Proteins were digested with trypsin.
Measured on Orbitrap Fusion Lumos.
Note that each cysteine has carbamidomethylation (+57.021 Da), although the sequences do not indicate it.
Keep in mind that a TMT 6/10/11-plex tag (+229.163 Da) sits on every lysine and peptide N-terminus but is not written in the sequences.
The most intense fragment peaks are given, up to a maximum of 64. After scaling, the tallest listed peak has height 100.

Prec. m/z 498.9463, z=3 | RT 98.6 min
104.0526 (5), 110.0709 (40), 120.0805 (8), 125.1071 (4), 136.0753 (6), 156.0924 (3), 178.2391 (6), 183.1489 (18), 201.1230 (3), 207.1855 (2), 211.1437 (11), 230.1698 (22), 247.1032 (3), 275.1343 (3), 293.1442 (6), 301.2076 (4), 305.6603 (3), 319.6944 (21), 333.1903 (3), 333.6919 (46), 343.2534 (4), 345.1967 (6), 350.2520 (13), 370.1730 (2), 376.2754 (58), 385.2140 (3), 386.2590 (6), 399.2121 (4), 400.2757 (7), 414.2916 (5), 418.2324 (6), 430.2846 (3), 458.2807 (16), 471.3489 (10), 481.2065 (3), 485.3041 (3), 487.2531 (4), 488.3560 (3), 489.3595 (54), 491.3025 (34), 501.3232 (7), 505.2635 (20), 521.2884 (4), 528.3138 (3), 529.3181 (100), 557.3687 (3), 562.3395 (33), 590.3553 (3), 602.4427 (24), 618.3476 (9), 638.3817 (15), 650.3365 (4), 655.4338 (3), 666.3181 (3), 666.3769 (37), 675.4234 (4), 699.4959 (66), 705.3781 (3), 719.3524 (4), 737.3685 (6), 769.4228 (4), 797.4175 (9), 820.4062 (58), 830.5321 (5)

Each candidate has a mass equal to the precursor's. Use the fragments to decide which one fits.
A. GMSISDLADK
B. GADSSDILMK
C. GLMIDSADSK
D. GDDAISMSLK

GMSISDLADK, candidate A.

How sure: 99%
Assignments:
376.2754  y1
820.4062  b6
491.3025  y2
562.3395  y3
230.1698  intact tag
505.2635  b3
618.3476  b4
418.2324  b2
104.0526  imm. M
487.2531  b3-H2O
675.4234  y4
705.3781  b5
590.3553  a4
Another precursor seems to contribute: DLAHMPLLK/3 at m/z 499.31, with b2 458.2807, y2 489.3595, b3 529.3181, y3 602.4427, b4 666.3769, y4 699.4959, b5 797.4175, y5 830.5321